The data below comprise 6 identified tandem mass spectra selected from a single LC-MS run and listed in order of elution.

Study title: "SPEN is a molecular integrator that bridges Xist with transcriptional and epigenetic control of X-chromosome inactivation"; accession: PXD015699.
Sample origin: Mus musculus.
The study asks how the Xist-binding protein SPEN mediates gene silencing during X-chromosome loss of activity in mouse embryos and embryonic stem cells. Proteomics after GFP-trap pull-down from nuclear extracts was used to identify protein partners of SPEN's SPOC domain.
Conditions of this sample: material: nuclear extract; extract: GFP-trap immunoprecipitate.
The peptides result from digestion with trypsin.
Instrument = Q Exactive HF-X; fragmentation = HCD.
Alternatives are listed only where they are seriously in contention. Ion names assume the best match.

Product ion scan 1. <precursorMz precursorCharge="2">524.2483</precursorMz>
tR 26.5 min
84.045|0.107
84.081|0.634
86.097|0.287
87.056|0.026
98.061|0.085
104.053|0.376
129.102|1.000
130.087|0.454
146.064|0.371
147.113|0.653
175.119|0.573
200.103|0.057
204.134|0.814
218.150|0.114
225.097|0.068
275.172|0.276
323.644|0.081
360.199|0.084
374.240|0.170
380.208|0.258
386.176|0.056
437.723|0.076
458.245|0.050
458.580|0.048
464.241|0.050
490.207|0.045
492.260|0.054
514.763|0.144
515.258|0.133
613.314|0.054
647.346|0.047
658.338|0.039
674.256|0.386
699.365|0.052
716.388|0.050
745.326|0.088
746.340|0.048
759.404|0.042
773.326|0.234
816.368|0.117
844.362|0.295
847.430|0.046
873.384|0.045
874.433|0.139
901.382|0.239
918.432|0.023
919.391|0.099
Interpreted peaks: 147.113 (y1 +K), 204.134 (y2 +G), 275.172 (y3 +A), 374.240 (y4 +V), 759.404 (y7 +NRD), 380.208 (y7^2+), 874.433 (y8 +D), 437.723 (y8^2+), 674.256 (b5), 773.326 (b6 +V), 844.362 (b7 +A), 901.382 (b8 +G), 129.102 (y1-H2O), 130.087 (y1-NH3), 146.064 (a1), 745.326 (a6), 816.368 (a7), 873.384 (a8), 386.176 (internal-DNR), 84.081 (Imm-K-NH3), 87.056 (Imm-N), 104.053 (Imm-M)
ID: (ac)-MDNRDVAGK (prob. 0.99)
Share of listed intensity explained: 73%; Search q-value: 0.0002

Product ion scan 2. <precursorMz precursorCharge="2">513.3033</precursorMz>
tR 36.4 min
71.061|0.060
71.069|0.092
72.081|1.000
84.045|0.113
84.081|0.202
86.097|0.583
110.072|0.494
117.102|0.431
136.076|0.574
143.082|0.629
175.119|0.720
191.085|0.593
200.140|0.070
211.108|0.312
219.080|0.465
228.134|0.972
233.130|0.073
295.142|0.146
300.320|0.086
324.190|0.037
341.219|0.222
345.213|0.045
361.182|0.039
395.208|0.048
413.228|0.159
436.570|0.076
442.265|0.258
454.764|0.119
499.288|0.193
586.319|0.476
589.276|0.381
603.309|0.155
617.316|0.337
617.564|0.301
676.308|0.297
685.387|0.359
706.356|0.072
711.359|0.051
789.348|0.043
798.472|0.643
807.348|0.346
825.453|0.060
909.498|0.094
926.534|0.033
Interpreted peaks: 345.213 (y3 +PTK), 442.265 (y4 +P), 499.288 (y5 +G), 586.319 (y6 +S), 685.387 (y7 +V), 798.472 (y8 +L), 926.534 (y9 +Q), 228.134 (b2 +VQ), 341.219 (b3 +L), 909.498 (y9-NH3), 454.764 (y9-H2O^2+), 211.108 (b2-NH3), 324.190 (b3-NH3), 200.140 (a2), 72.081 (Imm-V), 84.045 (Imm-Q-NH3), 84.081 (Imm-K-NH3), 86.097 (Imm-L/I)
ID: VQLVSGPPTK (prob. 0.99)
Share of listed intensity explained: 46%; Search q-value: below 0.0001

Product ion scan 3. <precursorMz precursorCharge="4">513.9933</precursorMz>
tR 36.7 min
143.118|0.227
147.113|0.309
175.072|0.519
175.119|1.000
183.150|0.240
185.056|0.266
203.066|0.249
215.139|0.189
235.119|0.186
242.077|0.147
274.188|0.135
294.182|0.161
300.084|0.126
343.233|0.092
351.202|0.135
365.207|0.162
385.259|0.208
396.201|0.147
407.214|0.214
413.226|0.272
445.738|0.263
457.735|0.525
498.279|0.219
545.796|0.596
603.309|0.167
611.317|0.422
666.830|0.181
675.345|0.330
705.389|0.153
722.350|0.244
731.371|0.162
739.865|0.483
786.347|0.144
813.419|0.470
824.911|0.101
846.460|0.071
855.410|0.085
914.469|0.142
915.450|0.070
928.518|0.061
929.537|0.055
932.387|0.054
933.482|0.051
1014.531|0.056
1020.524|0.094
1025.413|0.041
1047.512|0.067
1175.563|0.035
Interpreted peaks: 175.119 (y1 +R), 445.738 (y7^2+), 545.796 (y9^2+ +SI), 611.317 (y10^2+ +M), 675.345 (y11^2+ +Q), 739.865 (y12^2+ +E), 203.066 (b2 +DS), 666.830 (y11-NH3^2+), 185.056 (b2-H2O), 300.084 (b3-H2O), 175.072 (a2)
ID: DSDSGLEQMSIGHHIRDR (prob. 0.90)
Share of listed intensity explained: 43%; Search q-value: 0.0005

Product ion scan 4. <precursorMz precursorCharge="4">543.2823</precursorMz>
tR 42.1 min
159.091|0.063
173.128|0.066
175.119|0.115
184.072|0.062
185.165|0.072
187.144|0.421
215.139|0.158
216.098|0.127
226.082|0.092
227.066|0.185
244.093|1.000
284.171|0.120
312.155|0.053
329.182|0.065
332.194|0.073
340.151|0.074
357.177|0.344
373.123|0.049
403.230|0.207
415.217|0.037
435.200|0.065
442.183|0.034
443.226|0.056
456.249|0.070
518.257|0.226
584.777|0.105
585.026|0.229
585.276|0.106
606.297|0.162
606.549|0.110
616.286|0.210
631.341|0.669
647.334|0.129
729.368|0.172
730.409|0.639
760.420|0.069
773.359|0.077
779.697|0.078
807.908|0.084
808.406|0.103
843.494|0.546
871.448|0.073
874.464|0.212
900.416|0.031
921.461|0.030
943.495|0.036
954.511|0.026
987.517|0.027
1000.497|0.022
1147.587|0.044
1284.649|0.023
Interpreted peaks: 284.171 (y2 +HK), 415.217 (y3 +M), 616.286 (y5 +NS), 729.368 (y6 +L), 943.495 (y8 +TI), 1147.587 (y10 +GF), 1284.649 (y11 +H), 807.908 (y14^2+ +SDK), 921.461 (y16^2+ +NI), 215.139 (b2 +LT), 329.182 (b3 +N), 443.226 (b4 +N), 312.155 (b3-NH3), 187.144 (a2), 808.406 (y14^2+ isotope)
ID: LTNNISDKHGFTILNSMHK (prob. 0.99)
Share of listed intensity explained: 21%; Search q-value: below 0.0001

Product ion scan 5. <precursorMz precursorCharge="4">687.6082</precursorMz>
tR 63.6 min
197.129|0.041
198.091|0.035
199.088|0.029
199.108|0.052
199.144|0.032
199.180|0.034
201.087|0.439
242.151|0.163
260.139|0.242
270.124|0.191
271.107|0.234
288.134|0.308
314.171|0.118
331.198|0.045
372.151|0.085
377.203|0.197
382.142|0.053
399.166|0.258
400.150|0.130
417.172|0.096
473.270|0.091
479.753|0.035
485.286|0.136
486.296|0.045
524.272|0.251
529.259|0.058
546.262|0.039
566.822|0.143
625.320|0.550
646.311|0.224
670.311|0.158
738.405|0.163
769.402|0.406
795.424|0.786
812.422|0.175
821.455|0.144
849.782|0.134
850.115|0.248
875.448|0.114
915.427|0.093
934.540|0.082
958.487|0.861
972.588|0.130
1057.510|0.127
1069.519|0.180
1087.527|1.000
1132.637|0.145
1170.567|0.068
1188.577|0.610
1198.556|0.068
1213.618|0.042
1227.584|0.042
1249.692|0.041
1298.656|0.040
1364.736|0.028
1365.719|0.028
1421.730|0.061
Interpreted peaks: 972.588 (y8), 1249.692 (y10 +YN), 1364.736 (y11 +D), 1421.730 (y12 +G), 769.402 (y20^3+), 849.782 (y22^3+ +LQ), 201.087 (b2 +AE), 314.171 (b3 +L), 850.115 (y22^3+ isotope)
ID: AELQPRPYGSNLGDYNSLVQRLEK (prob. 0.90)
Share of listed intensity explained: 16%; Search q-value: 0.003
Likely co-fragmented peptide: WTEYGLTFTEK, charge 2, m/z 687.83; its peaks: 288.134 (b2), 377.203 (y3), 524.272 (y4), 625.320 (y5), 738.405 (y6), 795.424 (y7), 958.487 (y8), 1087.527 (y9), 1188.577 (y10)

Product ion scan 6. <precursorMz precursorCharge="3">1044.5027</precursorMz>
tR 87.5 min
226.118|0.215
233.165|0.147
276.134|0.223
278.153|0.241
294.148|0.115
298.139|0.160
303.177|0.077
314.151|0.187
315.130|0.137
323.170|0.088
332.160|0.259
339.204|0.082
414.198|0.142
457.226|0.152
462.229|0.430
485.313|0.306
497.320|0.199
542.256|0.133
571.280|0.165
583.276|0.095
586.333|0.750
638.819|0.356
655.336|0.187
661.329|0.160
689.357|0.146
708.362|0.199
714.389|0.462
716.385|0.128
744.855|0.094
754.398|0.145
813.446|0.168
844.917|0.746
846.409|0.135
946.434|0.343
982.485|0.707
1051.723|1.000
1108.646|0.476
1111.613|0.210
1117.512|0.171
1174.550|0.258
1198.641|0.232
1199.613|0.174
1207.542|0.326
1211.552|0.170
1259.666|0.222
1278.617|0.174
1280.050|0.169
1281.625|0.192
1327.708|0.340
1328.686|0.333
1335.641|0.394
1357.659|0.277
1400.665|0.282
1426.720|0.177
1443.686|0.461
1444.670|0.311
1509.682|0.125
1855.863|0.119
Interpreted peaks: 462.229 (y4), 638.819 (y11^2+), 744.855 (y13^2+ +PD), 844.917 (y15^2+ +SL), 1117.512 (y19^2+), 982.485 (y25^3+), 571.280 (b5), 1199.613 (b10), 1443.686 (b12 +ED), 1855.863 (b16), 1335.641 (b23^2+)
ID: GELRDTILDWEDSLPDRDLMLADEASR (prob. 0.90)
Share of listed intensity explained: 26%; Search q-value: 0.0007